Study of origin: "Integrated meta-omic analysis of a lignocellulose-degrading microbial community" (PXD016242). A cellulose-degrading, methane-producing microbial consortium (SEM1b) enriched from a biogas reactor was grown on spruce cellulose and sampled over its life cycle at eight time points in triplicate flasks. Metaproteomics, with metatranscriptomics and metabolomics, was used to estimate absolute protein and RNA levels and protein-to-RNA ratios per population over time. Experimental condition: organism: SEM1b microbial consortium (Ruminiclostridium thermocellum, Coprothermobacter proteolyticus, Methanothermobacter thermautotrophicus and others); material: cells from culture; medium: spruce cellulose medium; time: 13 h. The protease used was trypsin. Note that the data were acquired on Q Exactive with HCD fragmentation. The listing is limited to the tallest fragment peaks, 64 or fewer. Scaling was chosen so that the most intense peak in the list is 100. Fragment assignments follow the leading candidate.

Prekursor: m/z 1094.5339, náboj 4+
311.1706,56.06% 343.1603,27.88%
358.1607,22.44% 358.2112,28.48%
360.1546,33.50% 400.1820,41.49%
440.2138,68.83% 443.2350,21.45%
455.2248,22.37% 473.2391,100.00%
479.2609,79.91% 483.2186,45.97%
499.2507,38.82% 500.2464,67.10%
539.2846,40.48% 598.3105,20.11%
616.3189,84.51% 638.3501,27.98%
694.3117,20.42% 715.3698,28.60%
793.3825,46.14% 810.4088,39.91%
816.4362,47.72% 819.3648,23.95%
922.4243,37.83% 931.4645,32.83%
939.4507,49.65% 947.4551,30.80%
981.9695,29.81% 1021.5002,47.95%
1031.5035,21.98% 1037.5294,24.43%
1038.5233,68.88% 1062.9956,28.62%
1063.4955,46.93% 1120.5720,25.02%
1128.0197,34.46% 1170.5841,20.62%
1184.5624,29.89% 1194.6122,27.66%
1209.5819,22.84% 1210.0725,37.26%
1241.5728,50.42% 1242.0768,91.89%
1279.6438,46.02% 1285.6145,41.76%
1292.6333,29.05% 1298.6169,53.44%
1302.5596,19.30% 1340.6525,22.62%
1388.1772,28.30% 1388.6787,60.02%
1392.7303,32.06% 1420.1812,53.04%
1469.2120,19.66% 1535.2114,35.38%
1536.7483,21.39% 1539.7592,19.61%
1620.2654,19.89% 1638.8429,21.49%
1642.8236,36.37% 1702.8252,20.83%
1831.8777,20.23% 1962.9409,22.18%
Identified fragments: 479.2609 = y4 | 616.3189 = y5 | 816.4362 = y7 | 931.4645 = y8 | 1279.6438 = y10 | 1392.7303 = y11 | 1539.7592 = y12 | 1702.8252 = y13 | 1062.9956 = y16^2 | 1241.5728 = y19^2 | 1420.1812 = y22^2 | 1292.6333 = y32^3 | 500.2464 = b5 | 810.4088 = b8 | 939.4507 = b9 | 1038.5233 = b10 | 1194.6122 = b12 | 1536.7483 = b15 | 1209.5819 = y19-CH4SO^2 | 1388.1772 = y22-CH4SO^2 | 483.2186 = b5-NH3 | 694.3117 = b7-NH3 | 793.3825 = b8-NH3 | 922.4243 = b9-NH3 | 1021.5002 = b10-NH3 | 1120.5720 = b11-NH3 | 311.1706 = internal PNV | 343.1603 = internal NVE | 358.1607 = internal DLE | 358.2112 = internal PFI | 360.1546 = internal DPF | 400.1820 = internal GIND | 440.2138 = internal PNVE | 473.2391 = internal DPFI | 539.2846 = internal PNVEV | 638.3501 = internal PNVEVV | 715.3698 = internal PFIDLE | 1063.4955 = y16^2 13C | 1242.0768 = y19^2 13C | 1388.6787 = y22-CH4SO^2 13C
Hits:
#1 ASLNNPNVEVVGINDPFIDLEYMQYM[+15.9949]LK[+57.0215]YDTVHGQFK: 40%
#2 none of these: 60%